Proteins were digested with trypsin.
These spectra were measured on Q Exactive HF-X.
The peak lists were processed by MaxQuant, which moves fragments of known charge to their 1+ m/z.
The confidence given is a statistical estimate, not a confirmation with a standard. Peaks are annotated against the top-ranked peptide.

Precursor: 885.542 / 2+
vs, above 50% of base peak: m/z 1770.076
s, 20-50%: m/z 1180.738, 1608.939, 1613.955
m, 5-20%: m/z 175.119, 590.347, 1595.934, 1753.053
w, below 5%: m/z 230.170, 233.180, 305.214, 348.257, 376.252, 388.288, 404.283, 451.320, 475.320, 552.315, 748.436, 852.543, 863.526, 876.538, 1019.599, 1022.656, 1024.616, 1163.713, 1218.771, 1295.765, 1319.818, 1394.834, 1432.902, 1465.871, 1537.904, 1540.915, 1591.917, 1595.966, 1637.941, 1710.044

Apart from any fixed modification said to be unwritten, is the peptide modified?
Yes, the peptide bears a TMTpro tag on the N-terminus and a TMTpro tag on K4.

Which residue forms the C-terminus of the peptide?
Arginine, i.e. R.

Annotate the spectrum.
175.119 y1 +R, 552.315 y4 +TLY, 748.436 y6 +PV, 1180.738 y7 +K[+304.2071], 1295.765 y8 +D, 1394.834 y9 +V, 376.252 b1 +[+304.2071]-A, 475.320 b2 +V, 590.347 b3 +D, 1022.656 b4 +K[+304.2071], 1218.771 b6 +PV, 1319.818 b7 +T, 1432.902 b8 +L, 1595.966 b9 +Y, 1163.713 y7-NH3, 348.257 a1, 876.538 prec-H2O++, 1770.076 prec, 305.214 tag ion

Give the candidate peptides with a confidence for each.
[+304.2071]-AVDK[+304.2071]PVTLYR (prob. 0.99)

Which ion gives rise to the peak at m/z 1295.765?
The ion at m/z 1295.765 is y8, corresponding to the last 8 residues (DKPVTLYR), charge 1+.

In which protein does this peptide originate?
NADH dehydrogenase [ubiquinone] 1 beta subcomplex subunit 10 (NDUFB10, A0A9F2WFX8), residues 40 to 49.

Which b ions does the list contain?
b1, b2, b3, b4, b6, b7, b8 and b9.

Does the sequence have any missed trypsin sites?
No missed cleavages.